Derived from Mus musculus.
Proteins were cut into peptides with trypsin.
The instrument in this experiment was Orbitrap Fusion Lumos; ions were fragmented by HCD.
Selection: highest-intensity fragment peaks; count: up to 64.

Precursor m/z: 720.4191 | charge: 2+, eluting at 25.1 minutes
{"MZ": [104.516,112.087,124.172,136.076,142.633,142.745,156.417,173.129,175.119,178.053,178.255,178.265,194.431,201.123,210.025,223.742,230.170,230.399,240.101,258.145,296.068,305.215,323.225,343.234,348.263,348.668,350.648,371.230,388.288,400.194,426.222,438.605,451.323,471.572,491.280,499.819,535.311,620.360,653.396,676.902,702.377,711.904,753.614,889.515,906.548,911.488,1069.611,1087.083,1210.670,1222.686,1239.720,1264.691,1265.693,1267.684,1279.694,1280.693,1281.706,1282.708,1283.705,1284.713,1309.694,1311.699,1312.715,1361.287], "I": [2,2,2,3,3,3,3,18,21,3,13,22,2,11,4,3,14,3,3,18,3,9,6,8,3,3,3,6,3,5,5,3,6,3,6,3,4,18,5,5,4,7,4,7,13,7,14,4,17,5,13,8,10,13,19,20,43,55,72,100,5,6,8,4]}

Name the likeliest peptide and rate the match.
SLGLYGK[TMTpro]NQR (0.99)

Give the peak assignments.
R-NH3 immonium (112.087); Y immonium (136.076); a2 (173.129); y1 (175.119); b2 (201.123); b3 (258.145); whole tag (305.215); a4 (343.234); b4 (371.230); y3-NH3 (400.194); y6++ (535.311); y8++ (620.360); internal YGK[TMTpro] (653.396); y9++ (676.902); p-NH3++ (711.904); y5-NH3 (889.515); y5 (906.548); y6 (1069.611); y8-NH3 (1222.686); y8 (1239.720)